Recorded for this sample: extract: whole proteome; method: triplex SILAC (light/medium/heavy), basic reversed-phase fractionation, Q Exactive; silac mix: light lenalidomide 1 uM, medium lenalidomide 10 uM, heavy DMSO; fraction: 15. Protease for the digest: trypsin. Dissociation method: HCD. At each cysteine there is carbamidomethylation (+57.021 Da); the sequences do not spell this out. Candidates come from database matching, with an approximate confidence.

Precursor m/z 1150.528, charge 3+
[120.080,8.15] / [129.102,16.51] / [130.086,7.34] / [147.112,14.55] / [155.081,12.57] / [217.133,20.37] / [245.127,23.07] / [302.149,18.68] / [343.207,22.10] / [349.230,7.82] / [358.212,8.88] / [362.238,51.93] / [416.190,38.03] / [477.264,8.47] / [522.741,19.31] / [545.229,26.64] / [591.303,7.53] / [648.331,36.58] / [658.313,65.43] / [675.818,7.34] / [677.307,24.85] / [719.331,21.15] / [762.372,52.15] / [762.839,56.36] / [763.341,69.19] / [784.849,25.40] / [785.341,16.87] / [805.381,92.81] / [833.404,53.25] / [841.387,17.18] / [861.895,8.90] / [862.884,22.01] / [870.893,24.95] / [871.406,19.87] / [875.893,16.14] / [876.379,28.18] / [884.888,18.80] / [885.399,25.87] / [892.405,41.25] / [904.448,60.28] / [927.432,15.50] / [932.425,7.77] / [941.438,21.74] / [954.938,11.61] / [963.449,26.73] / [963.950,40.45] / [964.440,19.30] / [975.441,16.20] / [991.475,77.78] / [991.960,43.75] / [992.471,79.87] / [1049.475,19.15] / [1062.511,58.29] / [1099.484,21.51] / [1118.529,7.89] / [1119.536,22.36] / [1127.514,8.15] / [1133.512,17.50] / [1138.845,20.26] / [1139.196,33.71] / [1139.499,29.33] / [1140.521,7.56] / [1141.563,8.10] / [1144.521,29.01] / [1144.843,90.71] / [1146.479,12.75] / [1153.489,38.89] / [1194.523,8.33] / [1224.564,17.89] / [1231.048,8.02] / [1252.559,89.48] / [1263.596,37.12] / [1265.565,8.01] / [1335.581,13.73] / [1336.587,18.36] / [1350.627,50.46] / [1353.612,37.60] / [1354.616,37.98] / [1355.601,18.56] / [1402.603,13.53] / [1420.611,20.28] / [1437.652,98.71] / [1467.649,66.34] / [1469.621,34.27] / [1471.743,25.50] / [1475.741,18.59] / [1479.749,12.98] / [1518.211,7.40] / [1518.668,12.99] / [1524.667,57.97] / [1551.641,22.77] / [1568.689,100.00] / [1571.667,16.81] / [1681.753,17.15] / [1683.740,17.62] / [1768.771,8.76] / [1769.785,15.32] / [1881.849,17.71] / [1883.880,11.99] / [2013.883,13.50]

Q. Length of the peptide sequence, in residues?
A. It contains 33 residues.

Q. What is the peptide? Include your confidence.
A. RGSDELFSTCVTNGPFIMSSNSASAANGNDSKK [99%]

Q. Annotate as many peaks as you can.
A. 147.112 (y1), 362.238 (y3), 477.264 (y4), 591.303 (y5), 648.331 (y6), 762.372 (y7), 833.404 (y8), 904.448 (y9), 991.475 (y10), 1062.511 (y11), 1263.596 (y13), 1350.627 (y14), 675.818 (y14 2+), 1437.652 (y15), 719.331 (y15 2+), 1568.689 (y16), 784.849 (y16 2+), 841.387 (y17 2+), 963.449 (y19 2+), 991.960 (y20 2+), 416.190 (b4), 545.229 (b5), 658.313 (b6), 805.381 (b7), 892.405 (b8), 1153.489 (b10), 1252.559 (b11), 1353.612 (b12), 677.307 (b12 2+), 1467.649 (b13), 1524.667 (b14), 762.839 (b14 2+), 1768.771 (b16), 884.888 (b16 2+), 1881.849 (b17), 941.438 (b17 2+), 1194.523 (b22 2+), 129.102 (y1-H2O), 130.086 (y1-NH3), 1420.611 (y15-NH3), 954.938 (y19-NH3 2+), 1140.521 (y23-NH3 2+), 975.441 (b9-H2O), 1335.581 (b12-H2O), 1336.587 (b12-NH3), 875.893 (b16-H2O 2+), 876.379 (b16-NH3 2+), 932.425 (b17-H2O 2+), 1224.564 (a11), 1144.521 (precursor-H2O 3+), 1144.843 (precursor-NH3 3+), 155.081 (int. GP), 217.133 (int. PF-CO), 245.127 (int. PF), 302.149 (int. GPF), 358.212 (int. PFI), 120.080 (imm F), 763.341 (b14 2+ 13C), 963.950 (y19 2+ 13C), 992.471 (y10 13C), 1354.616 (b12 13C), 1769.785 (b16 13C)

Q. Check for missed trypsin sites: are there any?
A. No cut occurred after R1 and K32, so the count is 2.

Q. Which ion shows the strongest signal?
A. mz=1568.689; ion=y16; description=the last 16 residues (MSSNSASAANGNDSKK), charge 1+